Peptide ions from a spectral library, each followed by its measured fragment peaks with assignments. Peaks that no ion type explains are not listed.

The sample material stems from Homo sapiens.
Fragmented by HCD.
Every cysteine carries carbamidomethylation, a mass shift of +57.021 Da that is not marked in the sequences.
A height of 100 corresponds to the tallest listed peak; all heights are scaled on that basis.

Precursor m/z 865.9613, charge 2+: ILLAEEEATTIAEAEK
102.056 6 Imm-E
129.103 19 y1-H2O
130.087 6 y1-NH3
147.114 9 y1
157.134 5 internal LA-CO
185.129 9 internal LA
199.182 51 a2
201.088 5 internal AE
215.139 6 internal TI
227.176 100 b2
298.213 6 internal LLA
314.172 8 internal LAE
340.262 36 b3
476.240 10 y4
547.273 27 y5
761.400 23 y7
862.451 19 y8
933.496 34 y9
1062.533 35 y10
1191.587 38 y11
1320.616 41 y12
1391.658 32 y13
1504.727 18 y14
Confidence: 0.99